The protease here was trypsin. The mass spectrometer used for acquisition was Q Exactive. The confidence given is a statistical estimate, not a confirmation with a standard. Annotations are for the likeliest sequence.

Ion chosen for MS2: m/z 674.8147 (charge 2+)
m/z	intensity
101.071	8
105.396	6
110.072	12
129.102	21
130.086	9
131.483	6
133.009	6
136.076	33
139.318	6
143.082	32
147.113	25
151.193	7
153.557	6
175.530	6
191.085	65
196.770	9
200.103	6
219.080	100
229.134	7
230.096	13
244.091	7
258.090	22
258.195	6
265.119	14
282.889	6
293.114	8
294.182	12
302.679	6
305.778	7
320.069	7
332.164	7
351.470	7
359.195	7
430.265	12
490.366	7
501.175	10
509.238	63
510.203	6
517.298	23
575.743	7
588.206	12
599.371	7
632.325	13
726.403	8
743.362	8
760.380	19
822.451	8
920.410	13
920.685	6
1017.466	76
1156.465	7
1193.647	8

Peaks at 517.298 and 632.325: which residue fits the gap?
The separation is 115.027, consistent with aspartate (D) at residue mass 115.027.

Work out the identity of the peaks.
- y(1) +K, 147.113
- y(4) +PSV, 430.265
- y(5) +S, 517.298
- y(6) +D, 632.325
- y(7) +Q, 760.380
- y(8) +C[Carbamidomethyl], 920.410
- y(9) +P, 1017.466
- y(9) 2+, 509.238
- b(2) +SM, 219.080
- b(3) +I, 332.164
- y(1)-H2O, 129.102
- y(1)-NH3, 130.086
- y(7)-NH3, 743.362
- a(2), 191.085
- PC[Carbamidomethyl]-CO internal, 230.096
- QD internal, 244.091
- PC[Carbamidomethyl] internal, 258.090
- PC[Carbamidomethyl]QD internal, 501.175
- PC[Carbamidomethyl]QDS internal, 588.206
- Q immonium, 101.071

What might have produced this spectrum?
#1 SMIPC[Carbamidomethyl]QDSPSVK: almost certain

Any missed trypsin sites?
No, none.

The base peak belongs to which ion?
mz=219.080; ion=b(2); description=the first 2 residues (SM), charge 1+

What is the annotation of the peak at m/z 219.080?
At m/z 219.080: b(2), corresponding to the first 2 residues (SM), charge 1+.

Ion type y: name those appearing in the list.
y1, y4, y5, y6, y7, y8 and y9.